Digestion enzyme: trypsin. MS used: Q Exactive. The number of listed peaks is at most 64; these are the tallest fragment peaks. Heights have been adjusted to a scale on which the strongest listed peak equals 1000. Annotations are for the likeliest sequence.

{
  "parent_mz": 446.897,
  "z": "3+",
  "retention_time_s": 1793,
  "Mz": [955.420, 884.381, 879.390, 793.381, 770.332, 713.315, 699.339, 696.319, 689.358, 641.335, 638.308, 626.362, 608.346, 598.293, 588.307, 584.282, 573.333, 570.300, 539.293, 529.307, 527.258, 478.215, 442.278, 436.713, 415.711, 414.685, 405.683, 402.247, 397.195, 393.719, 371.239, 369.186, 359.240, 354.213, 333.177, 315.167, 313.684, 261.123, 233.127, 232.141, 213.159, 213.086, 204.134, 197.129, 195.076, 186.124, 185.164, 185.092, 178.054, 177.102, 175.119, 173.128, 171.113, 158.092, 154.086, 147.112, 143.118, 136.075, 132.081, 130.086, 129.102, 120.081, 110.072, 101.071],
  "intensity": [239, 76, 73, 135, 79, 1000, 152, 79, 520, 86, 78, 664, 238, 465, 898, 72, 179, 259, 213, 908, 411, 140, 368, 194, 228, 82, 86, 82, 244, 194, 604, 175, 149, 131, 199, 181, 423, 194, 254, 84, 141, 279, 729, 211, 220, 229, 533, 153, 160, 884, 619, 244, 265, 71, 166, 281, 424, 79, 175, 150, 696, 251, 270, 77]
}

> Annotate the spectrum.
b(7) at 713.315; y(5) at 529.307; y(6) at 626.362; y(1) at 175.119; y(3) at 371.239; b(6) at 598.293; y(6)(2+) at 313.684; b(5) at 527.258; y(4) at 442.278; a(6) at 570.300; y(6)-18 at 608.346; y(3)(2+) at 186.124; b(3) at 369.186; y(3)-17 at 354.213; b(9)-18 at 879.390; y(1)-17 at 158.092

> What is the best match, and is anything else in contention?
* RPDTGADPSAPVR (near certain, 99%)

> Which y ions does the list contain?
y1, y3, y4, y5 and y6.